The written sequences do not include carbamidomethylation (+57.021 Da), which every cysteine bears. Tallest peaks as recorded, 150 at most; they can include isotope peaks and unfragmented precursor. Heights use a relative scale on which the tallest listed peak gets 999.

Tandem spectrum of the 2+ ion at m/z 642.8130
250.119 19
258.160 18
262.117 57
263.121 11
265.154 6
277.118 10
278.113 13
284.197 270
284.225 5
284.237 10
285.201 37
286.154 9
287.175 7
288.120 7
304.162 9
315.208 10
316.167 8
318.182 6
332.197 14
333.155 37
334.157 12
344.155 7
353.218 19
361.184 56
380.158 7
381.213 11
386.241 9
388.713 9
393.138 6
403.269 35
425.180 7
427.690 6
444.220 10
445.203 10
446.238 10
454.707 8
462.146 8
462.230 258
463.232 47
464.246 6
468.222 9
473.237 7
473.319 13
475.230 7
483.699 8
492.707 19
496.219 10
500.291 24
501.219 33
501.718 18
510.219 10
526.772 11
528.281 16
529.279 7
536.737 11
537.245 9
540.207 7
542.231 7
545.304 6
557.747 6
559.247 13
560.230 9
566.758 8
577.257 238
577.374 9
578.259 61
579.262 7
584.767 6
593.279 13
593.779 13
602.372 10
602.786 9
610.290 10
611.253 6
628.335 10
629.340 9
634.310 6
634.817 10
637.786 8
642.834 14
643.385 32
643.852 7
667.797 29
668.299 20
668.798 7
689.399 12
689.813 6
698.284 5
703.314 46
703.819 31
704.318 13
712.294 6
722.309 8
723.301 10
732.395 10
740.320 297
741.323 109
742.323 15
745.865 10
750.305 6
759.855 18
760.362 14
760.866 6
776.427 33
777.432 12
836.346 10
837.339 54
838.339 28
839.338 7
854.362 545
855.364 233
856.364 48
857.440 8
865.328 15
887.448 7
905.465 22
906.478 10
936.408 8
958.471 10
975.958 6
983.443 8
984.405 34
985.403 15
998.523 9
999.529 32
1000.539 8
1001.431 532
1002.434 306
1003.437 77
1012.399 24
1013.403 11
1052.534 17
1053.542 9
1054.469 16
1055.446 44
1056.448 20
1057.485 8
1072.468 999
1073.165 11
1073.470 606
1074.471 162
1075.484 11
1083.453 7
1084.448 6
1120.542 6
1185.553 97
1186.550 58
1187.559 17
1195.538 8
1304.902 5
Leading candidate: VLAFNYDTGER
Est. probability: 99%
Mass error: -2.5 ppm | Matched intensity: 85% | From protein: Cysteine synthase (cysK, A0A7Y4MTW2) | Position in protein: 285-295 | Neutral mass: 1283.611 Da
Explained peaks:
mz,ion
304.162,y2
361.184,y3
462.230,y4
577.257,y5
740.320,y6
854.362,y7
427.690,y7++
1001.431,y8
501.219,y8++
1072.468,y9
536.737,y9++
1185.553,y10
593.279,y10++
284.197,b3
545.304,b5
286.154,y2-H2O
344.155,y3-NH3
444.220,y4-H2O
445.203,y4-NH3
559.247,y5-H2O
560.230,y5-NH3
722.309,y6-H2O
836.346,y7-H2O
837.339,y7-NH3
984.405,y8-NH3
492.707,y8-NH3++
1055.446,y9-NH3
584.767,y10-NH3++
528.281,b5-NH3
250.119,NY-CO internal
262.117,FN internal
278.113,NY internal
288.120,TGE internal
332.197,LAF internal
333.155,AFN internal
393.138,NYD internal
425.180,FNY internal
446.238,LAFN internal
496.219,AFNY internal
540.207,FNYD internal
263.121,FN internal isotope
285.201,b3 isotope
334.157,AFN internal isotope
463.232,y4 isotope
501.718,y8++ isotope
529.279,b5-NH3 isotope
578.259,y5 isotope
579.262,y5 2nd isotope
593.779,y10++ isotope
741.323,y6 isotope
742.323,y6 2nd isotope
838.339,y7-NH3 isotope
839.338,y7-NH3 2nd isotope
855.364,y7 isotope
856.364,y7 2nd isotope
985.403,y8-NH3 isotope
1002.434,y8 isotope
1003.437,y8 2nd isotope
1056.448,y9-NH3 isotope
1073.470,y9 isotope
1074.471,y9 2nd isotope
1075.484,y9 3rd isotope
1186.550,y10 isotope
1187.559,y10 2nd isotope

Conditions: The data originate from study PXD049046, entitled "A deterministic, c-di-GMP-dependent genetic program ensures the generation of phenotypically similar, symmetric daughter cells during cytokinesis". The sample was sourced from Myxococcus xanthus. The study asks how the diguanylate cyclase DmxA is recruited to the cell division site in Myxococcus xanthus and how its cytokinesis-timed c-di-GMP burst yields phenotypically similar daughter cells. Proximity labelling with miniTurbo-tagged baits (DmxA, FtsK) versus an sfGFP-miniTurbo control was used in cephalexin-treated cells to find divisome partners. Experimental condition: material: cells; treatment: biotin 100 µM and cephalexin 35 µg/ml; time: 4 h; medium: 1% CTT liquid medium; extract: streptavidin enrichment of biotinylated proteins, on-bead tryptic digest. Digestion: trypsin. Tandem mass spectra were obtained on Orbitrap Exploris 480 by means of HCD fragmentation.